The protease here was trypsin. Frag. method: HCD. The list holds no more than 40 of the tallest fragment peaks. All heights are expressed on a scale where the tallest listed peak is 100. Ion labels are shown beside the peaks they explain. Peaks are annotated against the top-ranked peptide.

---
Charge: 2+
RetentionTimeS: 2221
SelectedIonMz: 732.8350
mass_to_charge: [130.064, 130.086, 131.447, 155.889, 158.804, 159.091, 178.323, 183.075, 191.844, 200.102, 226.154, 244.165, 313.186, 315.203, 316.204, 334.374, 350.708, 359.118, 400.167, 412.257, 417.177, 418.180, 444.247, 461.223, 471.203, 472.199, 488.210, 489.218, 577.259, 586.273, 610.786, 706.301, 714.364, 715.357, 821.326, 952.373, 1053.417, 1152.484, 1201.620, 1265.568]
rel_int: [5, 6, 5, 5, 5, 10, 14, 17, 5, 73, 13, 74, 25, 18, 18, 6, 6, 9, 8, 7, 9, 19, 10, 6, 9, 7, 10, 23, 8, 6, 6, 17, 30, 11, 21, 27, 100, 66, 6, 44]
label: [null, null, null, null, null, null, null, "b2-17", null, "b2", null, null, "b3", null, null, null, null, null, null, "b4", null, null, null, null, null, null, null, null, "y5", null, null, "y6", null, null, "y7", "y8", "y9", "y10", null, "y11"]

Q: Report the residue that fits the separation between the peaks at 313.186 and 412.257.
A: The peaks are 99.071 apart, matching valine (V) with residue mass 99.068.

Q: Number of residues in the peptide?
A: 13 amino acid residues.

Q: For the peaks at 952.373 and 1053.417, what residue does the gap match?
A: Gap 101.044: threonine (T), residue mass 101.048.

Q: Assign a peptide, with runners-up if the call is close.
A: AQIVTMDESEGER (prob. 99%)